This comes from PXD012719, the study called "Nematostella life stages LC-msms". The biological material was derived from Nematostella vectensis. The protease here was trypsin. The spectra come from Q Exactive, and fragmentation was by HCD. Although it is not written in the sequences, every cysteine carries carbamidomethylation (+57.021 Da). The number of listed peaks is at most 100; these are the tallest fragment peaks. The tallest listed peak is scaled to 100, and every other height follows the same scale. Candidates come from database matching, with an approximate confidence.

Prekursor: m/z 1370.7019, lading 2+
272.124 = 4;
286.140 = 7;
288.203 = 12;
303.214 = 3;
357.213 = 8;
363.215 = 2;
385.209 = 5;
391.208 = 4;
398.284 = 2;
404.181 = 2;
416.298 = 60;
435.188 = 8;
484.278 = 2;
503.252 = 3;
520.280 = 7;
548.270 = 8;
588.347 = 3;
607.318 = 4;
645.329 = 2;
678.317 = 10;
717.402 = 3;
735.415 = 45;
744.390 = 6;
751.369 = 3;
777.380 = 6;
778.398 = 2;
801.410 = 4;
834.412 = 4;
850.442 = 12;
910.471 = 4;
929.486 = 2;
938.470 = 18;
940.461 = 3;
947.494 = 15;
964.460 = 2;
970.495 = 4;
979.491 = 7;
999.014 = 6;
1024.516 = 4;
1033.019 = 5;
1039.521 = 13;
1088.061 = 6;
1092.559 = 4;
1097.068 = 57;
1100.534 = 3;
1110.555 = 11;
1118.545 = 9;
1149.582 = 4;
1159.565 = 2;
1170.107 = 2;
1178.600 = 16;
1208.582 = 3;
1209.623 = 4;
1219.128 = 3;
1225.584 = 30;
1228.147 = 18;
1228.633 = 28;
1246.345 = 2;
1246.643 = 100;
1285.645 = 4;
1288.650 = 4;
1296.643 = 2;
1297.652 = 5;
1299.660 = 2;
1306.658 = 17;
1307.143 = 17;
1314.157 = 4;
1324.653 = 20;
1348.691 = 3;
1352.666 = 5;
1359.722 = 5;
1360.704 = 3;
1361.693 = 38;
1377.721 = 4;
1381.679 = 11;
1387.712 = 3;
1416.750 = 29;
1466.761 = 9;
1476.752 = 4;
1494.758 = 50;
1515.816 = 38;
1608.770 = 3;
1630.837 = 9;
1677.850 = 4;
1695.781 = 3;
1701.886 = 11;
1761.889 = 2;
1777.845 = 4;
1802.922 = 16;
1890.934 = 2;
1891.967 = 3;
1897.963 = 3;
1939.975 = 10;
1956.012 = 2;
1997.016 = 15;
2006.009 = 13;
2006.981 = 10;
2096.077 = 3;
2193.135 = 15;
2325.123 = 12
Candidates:
1. IGDVYPVGHTADVGIPGLEDFGDLRK: 0.99
Elemental formula: C123H190N32O39
Matched intensity: 83%
Bonds covered: 24 of 25
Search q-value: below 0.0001
Measured neutral mass: 2739.389 Da
Residues the ladder does not order: G22-D23
Assigned peaks:
1246.643	y11
416.298	y3
1097.068	y21^2+
1494.758	b15
735.415	y6
1515.816	y14
1361.693	precursor-H2O^2+
1225.584	b12
1416.750	y13
1228.633	y11-H2O
1324.653	b13
938.470	b9
1228.147	y23^2+
1306.658	b13-H2O
1178.600	y22^2+
1802.922	y17
2193.135	y21
1997.016	y19
1039.521	b10
2006.009	b20
2325.123	b23
850.442	y7
1110.555	b11
1381.679	b14
1701.886	y16
1939.975	y18
1466.761	a15
1630.837	y15
357.213	a4
548.270	b5
435.188	int. GDVY
286.140	b3
520.280	a5
979.491	y8
999.014	y19^2+
1088.061	y21-H2O^2+
744.390	b7
385.209	b4
1359.722	y12
1297.652	b25^2+
272.124	int. GDV
1149.582	y10
1285.645	y24^2+
1092.559	y9
1476.752	b15-H2O
1314.157	y25^2+
970.495	y18^2+
1288.650	b25-H2O^2+
801.410	b8
391.208	int. PVGH
588.347	y5
1219.128	y23-H2O^2+
2096.077	y20
303.214	y2
717.402	y6-H2O
1890.934	b19
645.329	b6
1170.107	y22-NH3^2+
1761.889	b18
398.284	y3-H2O